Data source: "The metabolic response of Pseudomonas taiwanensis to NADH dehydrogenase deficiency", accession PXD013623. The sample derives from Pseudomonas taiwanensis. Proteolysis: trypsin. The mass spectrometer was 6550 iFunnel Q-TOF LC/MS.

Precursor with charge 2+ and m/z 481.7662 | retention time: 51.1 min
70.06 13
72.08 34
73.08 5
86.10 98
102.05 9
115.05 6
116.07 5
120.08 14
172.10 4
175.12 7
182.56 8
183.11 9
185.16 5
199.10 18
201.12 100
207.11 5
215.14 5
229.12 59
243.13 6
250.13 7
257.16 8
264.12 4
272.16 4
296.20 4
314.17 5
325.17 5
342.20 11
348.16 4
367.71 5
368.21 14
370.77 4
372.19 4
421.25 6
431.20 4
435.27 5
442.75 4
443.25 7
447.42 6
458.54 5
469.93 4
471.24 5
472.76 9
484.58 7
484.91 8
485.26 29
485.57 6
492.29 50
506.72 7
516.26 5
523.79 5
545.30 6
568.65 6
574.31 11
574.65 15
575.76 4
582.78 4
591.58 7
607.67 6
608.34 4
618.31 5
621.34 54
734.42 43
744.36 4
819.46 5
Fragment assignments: y_1+ = 175.12, y_3+ = 421.25, y_4+ = 492.29, y_5+ = 621.34, y_6+ = 734.42, y_6++ = 367.71, b_2+ = 229.12, b_3+ = 342.20, b_4+ = 471.24, y_2-NH3+ = 257.16, a_2+ = 201.12, a_4+ = 443.25, precursor-H2O++ = 472.76, internal LE-CO = 215.14, internal LE = 243.13, internal LEA = 314.17, imm. V = 72.08, imm. L/I = 86.10, imm. E = 102.05, imm. F = 120.08, imm. V 13C = 73.08
Putative peptide: DLLEAFVR
Confidence: high, 99%
Alternative assignments: none in contention
Molecular formula: C44H71N11O13
Mass error: -5.6 ppm
Cleavages seen: 5 of 7
Source protein: DNA gyrase subunit A (gyrA, A0ABR6V7E7)
Position in protein: 350-357